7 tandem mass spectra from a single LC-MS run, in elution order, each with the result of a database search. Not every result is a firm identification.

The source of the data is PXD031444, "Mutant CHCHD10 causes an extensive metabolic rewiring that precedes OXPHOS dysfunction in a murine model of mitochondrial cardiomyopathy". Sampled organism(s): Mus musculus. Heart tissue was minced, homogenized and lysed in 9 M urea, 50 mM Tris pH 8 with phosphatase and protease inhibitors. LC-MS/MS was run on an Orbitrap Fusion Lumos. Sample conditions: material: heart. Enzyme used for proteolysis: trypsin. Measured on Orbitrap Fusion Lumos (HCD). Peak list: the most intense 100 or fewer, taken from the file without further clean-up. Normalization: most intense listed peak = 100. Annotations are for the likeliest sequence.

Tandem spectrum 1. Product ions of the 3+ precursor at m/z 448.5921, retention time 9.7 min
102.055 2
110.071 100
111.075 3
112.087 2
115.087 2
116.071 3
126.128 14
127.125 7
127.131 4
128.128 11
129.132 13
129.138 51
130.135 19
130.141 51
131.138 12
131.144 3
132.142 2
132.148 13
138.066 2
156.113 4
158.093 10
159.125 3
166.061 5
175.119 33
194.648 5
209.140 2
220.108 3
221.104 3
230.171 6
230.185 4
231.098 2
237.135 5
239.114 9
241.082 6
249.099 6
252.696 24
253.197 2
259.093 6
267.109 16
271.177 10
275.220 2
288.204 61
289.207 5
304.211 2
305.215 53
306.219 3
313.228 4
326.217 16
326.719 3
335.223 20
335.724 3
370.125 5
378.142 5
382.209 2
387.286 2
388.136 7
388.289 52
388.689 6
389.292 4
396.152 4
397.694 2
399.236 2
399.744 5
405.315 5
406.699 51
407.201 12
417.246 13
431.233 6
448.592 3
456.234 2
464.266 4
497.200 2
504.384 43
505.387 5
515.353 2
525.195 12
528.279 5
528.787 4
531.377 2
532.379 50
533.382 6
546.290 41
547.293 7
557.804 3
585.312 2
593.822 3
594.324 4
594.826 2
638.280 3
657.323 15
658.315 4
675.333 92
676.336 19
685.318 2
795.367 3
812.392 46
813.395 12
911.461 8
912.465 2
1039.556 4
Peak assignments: y1+ = 175.12 | y2+ = 288.20 | y3+ = 417.25 | y4+ = 546.29 | y5+ = 675.33 | y6+ = 812.39 | y6++ = 406.70 | y7+ = 911.46 | y7++ = 456.23 | b2+ = 532.38 | b3++ = 335.22 | b4++ = 399.74 | b5++ = 464.27 | y1-NH3+ = 158.09 | y2-NH3+ = 271.18 | y3-H2O+ = 399.24 | y4-H2O+ = 528.28 | y5-H2O+ = 657.32 | y6-NH3+ = 795.37 | y6-H2O++ = 397.69 | b2-NH3+ = 515.35 | b3-H2O++ = 326.22 | a1+ = 405.32 | a2+ = 504.38 | parent+++ = 448.59 | int VH-CO = 209.14 | int EE-CO = 231.10 | int VH = 237.14 | int HE-CO = 239.11 | int EE-H2O = 241.08 | int HE-H2O = 249.10 | int EE = 259.09 | int HE = 267.11 | int EEE-H2O = 370.13 | int HEE-H2O = 378.14 | int EEE = 388.14 | int HEE = 396.15 | int HEEE = 525.20 | imm. E = 102.06 | imm. H = 110.07 | imm. R-NH3 = 112.09 | intact tag = 305.22 | tag reporter = 126.13 | tag reporter = 127.13 | tag reporter = 127.13 | tag reporter = 128.13 | tag reporter = 129.13 | tag reporter = 129.14 | tag reporter = 130.14 | tag reporter = 130.14 | tag reporter = 131.14 | tag reporter = 131.14 | tag reporter = 132.14 | tag reporter = 132.15 | imm. H isotope = 111.08 | y2+ isotope = 289.21 | intact tag isotope = 306.22 | b3-H2O++ isotope = 326.72 | b3++ isotope = 335.72 | y6++ isotope = 407.20 | a2+ isotope = 505.39 | b2+ isotope = 533.38 | y4+ isotope = 547.29 | y5+ isotope = 676.34 | y6+ isotope = 813.40 | y7+ isotope = 912.47
Sequences that fit:
#1 K(tmtpro)VHEEEIR: 55%
#2 (tmtpro)-KVHEEEIR: 40%

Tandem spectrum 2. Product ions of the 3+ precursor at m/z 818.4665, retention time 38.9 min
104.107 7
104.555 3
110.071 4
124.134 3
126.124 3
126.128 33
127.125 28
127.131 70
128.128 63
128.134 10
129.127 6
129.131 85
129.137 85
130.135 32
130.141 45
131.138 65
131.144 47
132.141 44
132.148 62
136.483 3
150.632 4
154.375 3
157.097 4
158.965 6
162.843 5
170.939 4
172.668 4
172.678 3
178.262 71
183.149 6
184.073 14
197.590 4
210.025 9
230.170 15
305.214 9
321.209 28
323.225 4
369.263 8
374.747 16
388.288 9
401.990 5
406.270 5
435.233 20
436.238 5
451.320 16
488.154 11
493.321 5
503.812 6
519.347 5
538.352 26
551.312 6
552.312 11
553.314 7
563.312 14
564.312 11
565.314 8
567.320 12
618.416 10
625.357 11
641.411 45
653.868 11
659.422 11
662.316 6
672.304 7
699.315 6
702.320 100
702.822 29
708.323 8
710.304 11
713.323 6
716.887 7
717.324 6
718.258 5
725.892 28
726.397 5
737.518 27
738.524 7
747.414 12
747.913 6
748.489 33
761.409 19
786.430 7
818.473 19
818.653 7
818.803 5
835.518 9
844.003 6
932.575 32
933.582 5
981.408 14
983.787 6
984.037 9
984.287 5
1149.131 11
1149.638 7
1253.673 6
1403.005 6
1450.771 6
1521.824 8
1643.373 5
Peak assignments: y1+ = 451.32 | y2+ = 538.35 | y4+ = 748.49 | y4++ = 374.75 | y5+ = 835.52 | y6+ = 932.58 | b1+ = 737.52 | b1++ = 369.26 | b4++ = 503.81 | b6++ = 625.36 | b7++ = 653.87 | b9+ = 1450.77 | b9++ = 725.89 | b10+ = 1521.82 | b10++ = 761.41 | b9-H2O++ = 716.89 | intact tag = 305.21 | tag reporter = 126.12 | tag reporter = 126.13 | tag reporter = 127.13 | tag reporter = 127.13 | tag reporter = 128.13 | tag reporter = 128.13 | tag reporter = 129.13 | tag reporter = 129.13 | tag reporter = 129.14 | tag reporter = 130.14 | tag reporter = 130.14 | tag reporter = 131.14 | tag reporter = 131.14 | tag reporter = 132.14 | tag reporter = 132.15 | b9++ isotope = 726.40 | b1+ isotope = 738.52 | y6+ isotope = 933.58
Sequences that fit:
#1 (tmtpro)-K(tmtpro)PGN(deam)NEGSGAPSPLSK(tmtpro): 90%

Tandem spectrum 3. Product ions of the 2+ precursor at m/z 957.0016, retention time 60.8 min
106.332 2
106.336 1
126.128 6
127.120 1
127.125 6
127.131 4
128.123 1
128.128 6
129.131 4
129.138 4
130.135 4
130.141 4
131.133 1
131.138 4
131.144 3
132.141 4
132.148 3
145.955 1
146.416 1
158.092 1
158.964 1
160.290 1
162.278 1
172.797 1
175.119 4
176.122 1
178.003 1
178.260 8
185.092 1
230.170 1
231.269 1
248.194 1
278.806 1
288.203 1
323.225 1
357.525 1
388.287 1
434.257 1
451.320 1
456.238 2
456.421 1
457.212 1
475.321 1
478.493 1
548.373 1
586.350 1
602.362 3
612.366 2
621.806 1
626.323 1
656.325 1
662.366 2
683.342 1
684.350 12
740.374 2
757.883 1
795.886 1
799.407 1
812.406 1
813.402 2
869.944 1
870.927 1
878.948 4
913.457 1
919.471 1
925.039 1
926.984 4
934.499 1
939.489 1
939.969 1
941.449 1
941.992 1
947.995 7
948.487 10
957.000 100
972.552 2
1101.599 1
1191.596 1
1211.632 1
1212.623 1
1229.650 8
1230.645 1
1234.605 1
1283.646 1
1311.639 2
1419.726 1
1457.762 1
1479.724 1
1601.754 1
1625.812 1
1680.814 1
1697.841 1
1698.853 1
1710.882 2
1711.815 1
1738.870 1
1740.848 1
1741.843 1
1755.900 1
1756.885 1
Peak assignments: y1+ = 175.12 | y2+ = 288.20 | y5+ = 602.36 | y9+ = 972.55 | y10+ = 1101.60 | y11+ = 1229.65 | y13+ = 1457.76 | b1+ = 456.24 | b3+ = 684.35 | b4+ = 812.41 | b5+ = 941.45 | b9+ = 1311.64 | b12+ = 1625.81 | b13+ = 1738.87 | y1-NH3+ = 158.09 | y11-H2O+ = 1211.63 | y11-NH3+ = 1212.62 | b11-H2O+ = 1479.72 | a5+ = 913.46 | a9+ = 1283.65 | a13+ = 1710.88 | parent-H2O++ = 948.00 | parent-NH3++ = 948.49 | parent++ = 957.00 | tag reporter = 126.13 | tag reporter = 127.12 | tag reporter = 127.13 | tag reporter = 127.13 | tag reporter = 128.12 | tag reporter = 128.13 | tag reporter = 129.13 | tag reporter = 129.14 | tag reporter = 130.14 | tag reporter = 130.14 | tag reporter = 131.13 | tag reporter = 131.14 | tag reporter = 131.14 | tag reporter = 132.14 | tag reporter = 132.15 | y1+ isotope = 176.12 | y11+ isotope = 1230.65
Sequences that fit:
#1 (tmtpro)-EIDQEAAVEVSQLR with a sodium ion in place of a proton (+21.982 Da) (unlocalised): 90%

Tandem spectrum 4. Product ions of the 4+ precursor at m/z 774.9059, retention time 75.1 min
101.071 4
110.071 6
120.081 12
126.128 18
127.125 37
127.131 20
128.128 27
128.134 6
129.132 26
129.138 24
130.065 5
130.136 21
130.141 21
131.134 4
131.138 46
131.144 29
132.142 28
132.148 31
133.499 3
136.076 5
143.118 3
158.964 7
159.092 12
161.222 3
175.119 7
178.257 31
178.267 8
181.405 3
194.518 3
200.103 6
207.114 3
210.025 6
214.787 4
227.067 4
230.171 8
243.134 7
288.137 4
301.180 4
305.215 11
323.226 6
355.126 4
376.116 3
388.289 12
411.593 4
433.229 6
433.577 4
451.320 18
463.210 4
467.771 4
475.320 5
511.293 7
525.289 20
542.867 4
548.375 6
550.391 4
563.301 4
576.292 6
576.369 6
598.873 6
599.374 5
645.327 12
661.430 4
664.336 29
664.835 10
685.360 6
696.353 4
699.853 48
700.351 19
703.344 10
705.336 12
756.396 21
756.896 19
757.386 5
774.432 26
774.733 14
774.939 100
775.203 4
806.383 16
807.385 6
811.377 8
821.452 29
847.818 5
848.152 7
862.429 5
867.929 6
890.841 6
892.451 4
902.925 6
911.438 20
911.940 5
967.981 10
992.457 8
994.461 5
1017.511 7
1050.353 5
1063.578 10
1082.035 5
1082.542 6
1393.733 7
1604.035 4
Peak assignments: y1+ = 175.12 | y5+ = 645.33 | y8+ = 994.46 | y12++ = 703.34 | y14++ = 811.38 | y15++ = 867.93 | y16++ = 911.44 | y17++ = 967.98 | y18++ = 1017.51 | y19++ = 1082.04 | b2+ = 475.32 | b3+ = 576.37 | b6+ = 821.45 | b8+ = 1063.58 | y16-NH3++ = 902.93 | a3+ = 548.38 | imm. H = 110.07 | intact tag = 305.22 | tag reporter = 126.13 | tag reporter = 127.13 | tag reporter = 127.13 | tag reporter = 128.13 | tag reporter = 128.13 | tag reporter = 129.13 | tag reporter = 129.14 | tag reporter = 130.14 | tag reporter = 130.14 | tag reporter = 131.13 | tag reporter = 131.14 | tag reporter = 131.14 | tag reporter = 132.14 | tag reporter = 132.15 | y16++ isotope = 911.94 | y19++ isotope = 1082.54
Sequences that fit:
#1 (tmtpro)-GLTMGGLEVISITDNTPVPHN(deam)GC(cam)RPR: 95%

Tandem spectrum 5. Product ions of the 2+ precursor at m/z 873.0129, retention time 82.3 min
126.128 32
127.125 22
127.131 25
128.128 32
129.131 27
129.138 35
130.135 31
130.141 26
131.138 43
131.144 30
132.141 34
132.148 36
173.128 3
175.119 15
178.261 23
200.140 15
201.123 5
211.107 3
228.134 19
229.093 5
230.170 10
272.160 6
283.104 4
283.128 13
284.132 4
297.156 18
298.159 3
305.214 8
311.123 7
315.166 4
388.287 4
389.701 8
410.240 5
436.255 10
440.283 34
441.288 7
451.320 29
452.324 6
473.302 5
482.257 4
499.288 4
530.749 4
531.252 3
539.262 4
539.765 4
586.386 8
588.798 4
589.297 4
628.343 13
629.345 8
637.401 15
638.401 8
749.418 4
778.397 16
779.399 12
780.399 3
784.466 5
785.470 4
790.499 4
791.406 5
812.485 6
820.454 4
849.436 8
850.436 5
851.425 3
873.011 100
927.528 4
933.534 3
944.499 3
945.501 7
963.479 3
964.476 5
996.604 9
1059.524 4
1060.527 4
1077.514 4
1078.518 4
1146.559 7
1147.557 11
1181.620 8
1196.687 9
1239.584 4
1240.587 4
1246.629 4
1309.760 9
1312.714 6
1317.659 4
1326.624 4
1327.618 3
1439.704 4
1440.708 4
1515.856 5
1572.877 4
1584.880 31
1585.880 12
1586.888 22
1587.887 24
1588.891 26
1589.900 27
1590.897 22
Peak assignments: y1+ = 451.32 | y4+ = 812.49 | y6+ = 996.60 | y8+ = 1196.69 | y9+ = 1309.76 | b1+ = 436.26 | b4+ = 749.42 | b5+ = 820.45 | b6+ = 933.53 | b8+ = 1181.62 | parent++ = 873.01 | intact tag = 305.21 | tag reporter = 126.13 | tag reporter = 127.13 | tag reporter = 127.13 | tag reporter = 128.13 | tag reporter = 129.13 | tag reporter = 129.14 | tag reporter = 130.14 | tag reporter = 130.14 | tag reporter = 131.14 | tag reporter = 131.14 | tag reporter = 132.14 | tag reporter = 132.15 | y1+ isotope = 452.32
Sequences that fit:
#1 (tmtpro)-MIAEAIPELK(tmtpro) and a sodium ion in place of a proton (+21.982 Da), position not fixed by the fragments: 40%
#2 anything else: 60%

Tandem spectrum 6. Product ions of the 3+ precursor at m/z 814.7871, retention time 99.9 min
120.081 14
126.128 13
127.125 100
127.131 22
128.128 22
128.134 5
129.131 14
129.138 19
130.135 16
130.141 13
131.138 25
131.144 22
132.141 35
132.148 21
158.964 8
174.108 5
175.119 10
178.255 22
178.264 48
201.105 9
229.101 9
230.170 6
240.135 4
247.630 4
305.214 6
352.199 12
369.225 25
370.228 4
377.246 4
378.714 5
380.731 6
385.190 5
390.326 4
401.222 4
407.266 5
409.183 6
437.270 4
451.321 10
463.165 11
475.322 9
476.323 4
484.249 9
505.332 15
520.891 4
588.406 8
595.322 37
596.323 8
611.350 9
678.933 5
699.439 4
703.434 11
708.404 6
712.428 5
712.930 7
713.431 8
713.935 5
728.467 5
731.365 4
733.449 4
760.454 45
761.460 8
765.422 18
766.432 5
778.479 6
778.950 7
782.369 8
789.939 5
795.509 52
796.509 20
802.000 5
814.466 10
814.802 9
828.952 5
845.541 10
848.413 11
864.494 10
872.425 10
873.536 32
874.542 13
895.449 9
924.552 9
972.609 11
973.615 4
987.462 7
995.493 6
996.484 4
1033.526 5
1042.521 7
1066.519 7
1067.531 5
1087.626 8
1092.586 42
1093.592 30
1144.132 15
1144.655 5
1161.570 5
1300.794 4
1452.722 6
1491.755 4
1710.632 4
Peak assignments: y1+ = 175.12 | y3+ = 369.23 | y5+ = 595.32 | y6+ = 708.40 | y7+ = 765.42 | y8+ = 864.49 | b2+ = 475.32 | b3+ = 588.41 | b4+ = 703.43 | b5+ = 760.45 | b6+ = 873.54 | b7+ = 972.61 | b8+ = 1087.63 | b9+ = 1144.66 | y3-NH3+ = 352.20 | a6+ = 845.54 | intact tag = 305.21 | tag reporter = 126.13 | tag reporter = 127.13 | tag reporter = 127.13 | tag reporter = 128.13 | tag reporter = 128.13 | tag reporter = 129.13 | tag reporter = 129.14 | tag reporter = 130.14 | tag reporter = 130.14 | tag reporter = 131.14 | tag reporter = 131.14 | tag reporter = 132.14 | tag reporter = 132.15 | y3+ isotope = 370.23 | b2+ isotope = 476.32 | y5+ isotope = 596.32 | b5+ isotope = 761.46 | y7+ isotope = 766.43 | b6+ isotope = 874.54 | b7+ isotope = 973.62
Sequences that fit:
#1 (tmtpro)-GLLDGLVN(deam)GSTPM(ox)VGIPEPPR isolated at M+2: 75%
#2 (tmtpro)-GLLDGLVNGSTPM(ox)VGIPEPPR isolated at M+3: 15%

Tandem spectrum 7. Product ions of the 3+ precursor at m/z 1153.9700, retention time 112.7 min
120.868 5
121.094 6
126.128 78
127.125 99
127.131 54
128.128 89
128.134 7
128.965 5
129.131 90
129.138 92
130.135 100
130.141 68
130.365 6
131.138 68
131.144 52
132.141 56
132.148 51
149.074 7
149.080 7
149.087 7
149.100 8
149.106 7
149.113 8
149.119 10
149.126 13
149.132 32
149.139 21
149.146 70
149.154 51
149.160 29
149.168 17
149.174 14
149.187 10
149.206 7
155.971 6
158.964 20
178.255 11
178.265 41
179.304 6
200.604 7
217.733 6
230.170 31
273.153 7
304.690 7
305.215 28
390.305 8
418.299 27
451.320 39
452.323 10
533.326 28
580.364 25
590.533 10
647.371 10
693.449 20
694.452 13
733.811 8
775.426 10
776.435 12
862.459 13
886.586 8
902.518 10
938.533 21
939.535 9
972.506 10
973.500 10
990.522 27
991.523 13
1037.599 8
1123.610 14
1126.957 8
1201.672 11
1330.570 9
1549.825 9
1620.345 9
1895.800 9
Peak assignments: y1+ = 451.32 | y2+ = 580.36 | y3+ = 693.45 | y5+ = 938.53 | y6+ = 1037.60 | b1+ = 418.30 | b2+ = 533.33 | b3+ = 647.37 | b4+ = 775.43 | b5+ = 862.46 | b6+ = 990.52 | b11++ = 902.52 | b6-H2O+ = 972.51 | a1+ = 390.31 | intact tag = 305.22 | tag reporter = 126.13 | tag reporter = 127.13 | tag reporter = 127.13 | tag reporter = 128.13 | tag reporter = 128.13 | tag reporter = 129.13 | tag reporter = 129.14 | tag reporter = 130.14 | tag reporter = 130.14 | tag reporter = 131.14 | tag reporter = 131.14 | tag reporter = 132.14 | tag reporter = 132.15 | y1+ isotope = 452.32 | y3+ isotope = 694.45 | b4+ isotope = 776.44 | y5+ isotope = 939.54 | b6+ isotope = 991.52
Sequences that fit:
#1 (tmtpro)-IDNQSQPLGNK(tmtpro)VEM(ox)EIVNMLEK(tmtpro) isolated at M+2: 98%